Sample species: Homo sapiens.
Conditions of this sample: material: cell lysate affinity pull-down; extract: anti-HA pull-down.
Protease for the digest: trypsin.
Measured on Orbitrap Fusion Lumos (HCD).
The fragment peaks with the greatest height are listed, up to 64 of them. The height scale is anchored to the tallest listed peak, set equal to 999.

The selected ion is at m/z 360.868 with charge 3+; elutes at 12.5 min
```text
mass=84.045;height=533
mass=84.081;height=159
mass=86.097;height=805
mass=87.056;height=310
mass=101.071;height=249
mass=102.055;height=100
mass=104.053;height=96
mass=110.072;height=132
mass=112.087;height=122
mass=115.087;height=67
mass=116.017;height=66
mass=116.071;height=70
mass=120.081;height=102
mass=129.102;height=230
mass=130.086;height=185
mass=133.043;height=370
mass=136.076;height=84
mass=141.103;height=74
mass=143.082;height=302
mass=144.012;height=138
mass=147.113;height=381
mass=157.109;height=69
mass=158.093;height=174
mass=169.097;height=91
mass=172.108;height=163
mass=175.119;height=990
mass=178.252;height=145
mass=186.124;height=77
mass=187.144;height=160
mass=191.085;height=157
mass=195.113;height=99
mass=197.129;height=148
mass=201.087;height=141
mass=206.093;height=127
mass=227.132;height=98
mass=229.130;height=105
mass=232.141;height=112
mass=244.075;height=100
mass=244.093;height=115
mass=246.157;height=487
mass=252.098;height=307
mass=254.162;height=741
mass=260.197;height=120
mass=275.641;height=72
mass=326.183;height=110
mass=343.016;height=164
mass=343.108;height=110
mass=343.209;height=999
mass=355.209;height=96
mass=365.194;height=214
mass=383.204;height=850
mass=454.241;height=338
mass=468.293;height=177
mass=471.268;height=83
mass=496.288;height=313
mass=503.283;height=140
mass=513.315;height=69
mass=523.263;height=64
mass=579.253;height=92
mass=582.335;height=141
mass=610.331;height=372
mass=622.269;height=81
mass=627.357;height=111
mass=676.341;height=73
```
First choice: RPELNQPAR 0.99
Modified residues: none; Formula: C45H77N17O14; Calculated mass: 1079.5836 Da; Intensity explained: 62%; Backbone bonds with an ion: 7 of 8; Precursor neutral mass: 1079.582 Da; Order taken from the database: R1-P2
Fragment assignments: 84.045 is immonium E-H2O, 86.097 is immonium L/I, 87.056 is immonium N, 101.071 is immonium Q, 102.055 is immonium E, 112.087 is immonium R-NH3, 141.103 is PA-CO internal, 157.109 is y1-H2O+, 158.093 is y1-NH3+, 169.097 is PA internal, 172.108 is y3++, 175.119 is y1+, 229.130 is y2-NH3+, 246.157 is y2+, 254.162 is b2+, 326.183 is y3-NH3+, 343.209 is y3+, 355.209 is a3+, 365.194 is b3-H2O+, 383.204 is b3+, 454.241 is y4-NH3+, 468.293 is a4+, 471.268 is y4+, 496.288 is b4+, 582.335 is a5+, 610.331 is b5+